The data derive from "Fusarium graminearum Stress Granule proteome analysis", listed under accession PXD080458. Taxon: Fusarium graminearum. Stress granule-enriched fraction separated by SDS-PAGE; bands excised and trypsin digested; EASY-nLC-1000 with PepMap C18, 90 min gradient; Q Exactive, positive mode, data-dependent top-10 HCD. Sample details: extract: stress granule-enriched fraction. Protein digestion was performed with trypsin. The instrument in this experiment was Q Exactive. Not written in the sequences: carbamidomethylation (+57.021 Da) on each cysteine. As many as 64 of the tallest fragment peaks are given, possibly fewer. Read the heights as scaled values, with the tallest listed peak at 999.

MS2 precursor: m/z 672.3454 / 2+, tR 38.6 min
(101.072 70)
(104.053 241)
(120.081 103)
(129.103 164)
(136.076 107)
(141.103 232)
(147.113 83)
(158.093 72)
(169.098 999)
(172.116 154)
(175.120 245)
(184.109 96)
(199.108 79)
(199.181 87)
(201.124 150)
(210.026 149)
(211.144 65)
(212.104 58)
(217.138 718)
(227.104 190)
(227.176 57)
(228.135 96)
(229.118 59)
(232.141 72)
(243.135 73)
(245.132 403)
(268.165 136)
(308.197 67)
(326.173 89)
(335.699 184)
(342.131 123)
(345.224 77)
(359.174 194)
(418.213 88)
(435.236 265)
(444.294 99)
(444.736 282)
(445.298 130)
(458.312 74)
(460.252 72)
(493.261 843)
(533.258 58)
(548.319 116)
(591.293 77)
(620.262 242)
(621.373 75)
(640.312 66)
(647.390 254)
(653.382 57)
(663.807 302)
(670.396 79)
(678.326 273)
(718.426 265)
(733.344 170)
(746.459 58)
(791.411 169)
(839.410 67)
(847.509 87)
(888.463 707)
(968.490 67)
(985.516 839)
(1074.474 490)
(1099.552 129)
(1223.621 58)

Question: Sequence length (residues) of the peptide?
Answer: Number of residues: 12.

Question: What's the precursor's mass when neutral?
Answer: Using (m/z − 1.00728) × 2, the mass is 1342.676 Da.

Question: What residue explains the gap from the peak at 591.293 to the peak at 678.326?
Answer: Gap 87.033: serine (S), residue mass 87.032.

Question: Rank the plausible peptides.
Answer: {"MLNPPLSMNQAK": "very high, 99%"}

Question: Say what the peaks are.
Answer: y1+ +K 147.113; y4+ +NQA 460.252; y5+ +M 591.293; y6+ +S 678.326; y7+ +L 791.411; y8+ +P 888.463; y8++ 444.736; y9+ +P 985.516; y9++ 493.261; y10+ +N 1099.552; b2+ +ML 245.132; b3+ +N 359.174; y1-H2O+ 129.103; y2-NH3+ 201.124; y9-NH3+ 968.490; a2+ 217.138; internal-NP-CO 184.109; internal-PL 211.144; internal-NP 212.104; internal-LN 228.135; internal-PPL 308.197; internal-PPLSMN 640.312; Imm-Q 101.072; Imm-M 104.053

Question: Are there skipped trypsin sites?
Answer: Missed cleavages: none.

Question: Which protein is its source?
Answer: G domain-containing protein (FUG_LOCUS616, A0A2H3FLC7, Gibberella zeae), residues 315 to 326.

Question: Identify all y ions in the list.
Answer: y1, y4, y5, y6, y7, y8, y9 and y10.

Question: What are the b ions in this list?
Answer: b2 and b3.